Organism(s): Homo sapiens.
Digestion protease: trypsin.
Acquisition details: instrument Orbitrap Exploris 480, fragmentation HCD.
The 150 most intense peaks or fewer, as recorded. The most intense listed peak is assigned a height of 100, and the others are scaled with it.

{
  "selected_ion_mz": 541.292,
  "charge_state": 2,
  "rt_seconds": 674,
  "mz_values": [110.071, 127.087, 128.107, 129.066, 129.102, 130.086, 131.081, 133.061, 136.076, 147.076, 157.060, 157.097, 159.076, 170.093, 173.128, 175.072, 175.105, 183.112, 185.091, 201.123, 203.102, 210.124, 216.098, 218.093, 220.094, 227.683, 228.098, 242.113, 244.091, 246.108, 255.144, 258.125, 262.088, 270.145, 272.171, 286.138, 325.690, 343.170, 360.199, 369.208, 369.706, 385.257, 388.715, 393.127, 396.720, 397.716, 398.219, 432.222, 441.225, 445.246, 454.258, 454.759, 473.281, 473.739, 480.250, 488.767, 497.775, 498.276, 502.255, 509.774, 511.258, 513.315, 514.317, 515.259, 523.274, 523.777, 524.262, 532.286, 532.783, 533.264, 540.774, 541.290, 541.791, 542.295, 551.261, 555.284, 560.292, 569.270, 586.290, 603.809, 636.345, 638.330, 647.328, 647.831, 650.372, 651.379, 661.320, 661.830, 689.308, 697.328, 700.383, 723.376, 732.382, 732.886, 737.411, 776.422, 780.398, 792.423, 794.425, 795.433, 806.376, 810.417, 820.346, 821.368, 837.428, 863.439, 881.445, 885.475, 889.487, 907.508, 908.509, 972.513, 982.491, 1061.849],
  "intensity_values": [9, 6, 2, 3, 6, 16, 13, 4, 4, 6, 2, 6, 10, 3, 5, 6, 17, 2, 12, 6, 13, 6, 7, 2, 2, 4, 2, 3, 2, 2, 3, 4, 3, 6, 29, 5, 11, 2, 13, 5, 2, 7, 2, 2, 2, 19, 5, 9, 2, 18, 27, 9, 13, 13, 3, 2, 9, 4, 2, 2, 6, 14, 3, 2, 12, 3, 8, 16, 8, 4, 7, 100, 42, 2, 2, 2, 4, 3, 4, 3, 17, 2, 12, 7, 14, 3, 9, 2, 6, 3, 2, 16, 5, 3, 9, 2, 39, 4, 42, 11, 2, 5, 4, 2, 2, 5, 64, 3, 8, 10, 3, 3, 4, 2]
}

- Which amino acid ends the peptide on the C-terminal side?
  Arginine (R)

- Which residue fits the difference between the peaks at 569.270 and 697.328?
  Gap of 128.058 observed, consistent with residue mass 128.059 for glutamine (Q).

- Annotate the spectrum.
  272.171  y2 +PR
385.257  y3 +L
513.315  y4 +Q
650.372  y5 +H
325.690  y5 2+
737.411  y6 +S
369.208  y6 2+
794.425  y7 +G
397.716  y7 2+
907.508  y8 +L
454.258  y8 2+
497.775  y9 2+ +S
175.072  b2 +SS
569.270  b6
697.328  b7 +Q
810.417  b8 +L
255.144  y2-NH3
360.199  y6-H2O 2+
776.422  y7-H2O
388.715  y7-H2O 2+
889.487  y8-H2O
445.246  y8-H2O 2+
488.767  y9-H2O 2+
157.060  b2-H2O
270.145  b3-H2O
551.261  b6-H2O
147.076  a2
532.286  parent-H2O 2+
541.290  parent 2+
110.071  Imm-H
369.706  y6 2+ 13C
398.219  y7 2+ 13C
454.759  y8 2+ 13C
498.276  y9 2+ 13C
514.317  y4 13C
532.783  parent-H2O 2+ 13C
541.791  parent 2+ 13C
542.295  parent 2+ 13C2
651.379  y5 13C
795.433  y7 13C
908.509  y8 13C

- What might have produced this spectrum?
  SSLGSHQLPR, near certain, 99%
Apparently also in the isolation window: TTTGSYIANR/2 at m/z 542.27, with b2 203.102, y4 473.281, y5 636.345, y6 723.376, y7 780.398, y8 881.445, y9 982.491